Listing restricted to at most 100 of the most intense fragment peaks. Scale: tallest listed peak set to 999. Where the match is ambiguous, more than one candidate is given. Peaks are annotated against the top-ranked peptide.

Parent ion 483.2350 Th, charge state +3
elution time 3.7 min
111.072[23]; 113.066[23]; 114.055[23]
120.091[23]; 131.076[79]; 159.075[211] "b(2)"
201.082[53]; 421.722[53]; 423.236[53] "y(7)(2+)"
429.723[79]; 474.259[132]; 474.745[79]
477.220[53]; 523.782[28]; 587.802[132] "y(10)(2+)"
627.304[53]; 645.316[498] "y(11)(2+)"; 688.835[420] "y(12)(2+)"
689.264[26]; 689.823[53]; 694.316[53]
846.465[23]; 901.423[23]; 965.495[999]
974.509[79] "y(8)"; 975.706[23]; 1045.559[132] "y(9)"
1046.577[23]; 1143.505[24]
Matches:
  ASDEAEDETPKKK (prob. 0.99)
Theoretical neutral mass: 1446.6838 Da
Mass error: -0.4 ppm
Matched intensity: 44%
Bonds covered: 6 of 12
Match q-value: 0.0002
Neutral mass: 1446.683 Da
Order taken from the database: D7-K13

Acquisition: Sample conditions: organism: Schwanniomyces etchellsii; strain: CECT 11406; material: yeast cells. Proteolytic enzyme: trypsin. The measurements were made on TripleTOF 6600+.